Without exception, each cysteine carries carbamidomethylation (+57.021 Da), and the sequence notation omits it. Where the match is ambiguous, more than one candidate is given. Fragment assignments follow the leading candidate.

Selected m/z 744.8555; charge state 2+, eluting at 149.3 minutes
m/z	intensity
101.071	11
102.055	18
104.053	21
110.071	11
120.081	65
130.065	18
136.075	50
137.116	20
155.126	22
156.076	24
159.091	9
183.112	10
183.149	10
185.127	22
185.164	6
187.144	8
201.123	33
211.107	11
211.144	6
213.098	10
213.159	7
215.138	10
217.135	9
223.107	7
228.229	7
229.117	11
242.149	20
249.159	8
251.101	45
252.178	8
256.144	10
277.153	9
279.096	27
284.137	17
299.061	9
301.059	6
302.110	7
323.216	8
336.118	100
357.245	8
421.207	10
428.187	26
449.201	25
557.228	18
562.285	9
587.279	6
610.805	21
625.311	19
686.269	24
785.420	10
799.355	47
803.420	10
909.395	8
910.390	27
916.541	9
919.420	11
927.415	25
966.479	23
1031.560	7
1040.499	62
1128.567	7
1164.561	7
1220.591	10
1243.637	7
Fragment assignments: 101.071 [imm(Q)], 102.055 [imm(E)], 110.071 [imm(H)], 136.075 [imm(Y)], 156.076 [y1], 213.098 [y2], 242.149 [internal-LQ], 251.101 [a2], 279.096 [b2], 336.118 [b3], 421.207 [a4], 428.187 [y5], 449.201 [b4], 557.228 [y6], 562.285 [b5], 686.269 [y7], 785.420 [b7-H2O], 799.355 [y8], 803.420 [b7], 909.395 [y9-H2O], 910.390 [y9-NH3], 927.415 [y9], 1040.499 [y10]
Leading candidate: DYGLLQLEEGASGH 0.99
Modifications: none | Formula: C64H97N17O24 | Calculated monoisotopic mass: 1487.6892 Da | Matched intensity: 54% | Protein match: Tetratricopeptide repeat protein 39A (TTC39A, Q5SRH9) | Protein positions: 255-268 | Measured neutral mass: 1487.696 Da

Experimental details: The biological source of the sample is Homo sapiens. The experiment used HCD for fragmentation.